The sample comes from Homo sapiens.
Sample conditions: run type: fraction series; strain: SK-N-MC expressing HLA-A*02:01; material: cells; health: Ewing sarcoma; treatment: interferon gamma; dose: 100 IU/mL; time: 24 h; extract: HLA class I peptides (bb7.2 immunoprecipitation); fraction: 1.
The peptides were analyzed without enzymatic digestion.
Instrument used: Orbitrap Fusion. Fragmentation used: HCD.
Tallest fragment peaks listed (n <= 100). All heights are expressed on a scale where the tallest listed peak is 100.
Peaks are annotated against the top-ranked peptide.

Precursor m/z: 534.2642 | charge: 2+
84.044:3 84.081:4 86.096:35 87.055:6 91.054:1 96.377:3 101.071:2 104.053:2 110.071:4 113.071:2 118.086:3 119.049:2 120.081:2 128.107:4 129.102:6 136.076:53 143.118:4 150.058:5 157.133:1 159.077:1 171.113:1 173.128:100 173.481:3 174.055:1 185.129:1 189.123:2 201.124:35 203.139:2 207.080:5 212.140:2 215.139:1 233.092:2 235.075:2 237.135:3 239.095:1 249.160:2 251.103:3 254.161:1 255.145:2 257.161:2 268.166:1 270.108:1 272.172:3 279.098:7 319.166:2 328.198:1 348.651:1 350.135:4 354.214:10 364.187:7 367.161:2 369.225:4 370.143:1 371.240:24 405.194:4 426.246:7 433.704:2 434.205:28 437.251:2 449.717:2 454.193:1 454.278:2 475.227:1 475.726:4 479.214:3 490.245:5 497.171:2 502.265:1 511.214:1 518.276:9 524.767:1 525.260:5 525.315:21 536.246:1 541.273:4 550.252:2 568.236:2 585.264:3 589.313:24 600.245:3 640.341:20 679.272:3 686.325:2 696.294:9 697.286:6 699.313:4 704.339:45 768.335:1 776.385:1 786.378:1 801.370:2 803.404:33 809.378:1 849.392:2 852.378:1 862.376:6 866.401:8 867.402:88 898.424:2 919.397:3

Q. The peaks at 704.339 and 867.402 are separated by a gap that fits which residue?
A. Gap of 163.063 observed, consistent with residue mass 163.063 for tyrosine (Y).

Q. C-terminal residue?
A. It is valine (V).

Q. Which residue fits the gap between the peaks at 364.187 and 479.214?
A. gap=115.027; residue=aspartate (D); residue mass=115.027

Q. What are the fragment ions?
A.
mz,ion
173.128,a2
867.402,y7
136.076,immonium Y
704.339,y6
86.096,immonium L/I
201.124,b2
803.404,y7-CH4SO
434.205,y7²⁺
589.313,y5
371.240,y3
525.315,y5-CH4SO
640.341,y6-CH4SO
354.214,y3-NH3
518.276,y4
279.098,internal YD
364.187,b3
697.286,b6
525.260,p-H2O²⁺
475.726,b8²⁺
350.135,internal YDA
251.103,internal YD-CO
679.272,b6-H2O
118.086,y1
479.214,b4
257.161,y2-NH3
454.278,y4-CH4SO
849.392,y7-H2O
497.171,internal YDAM[Oxidation]
104.053,immonium M
550.252,b5
686.325,y6-H2O
502.265,p-CH4SO²⁺
254.161,internal PR

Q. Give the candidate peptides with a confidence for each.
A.
- SLYDAM[Oxidation]PRV | 0.99
Further peaks fit a co-eluting peptide: GLPPGDSNQLA, 2+, precursor 534.77. Ions: b2 171.113, y2 203.139, b3 268.166, y8 801.370, b9 866.401, y9 898.424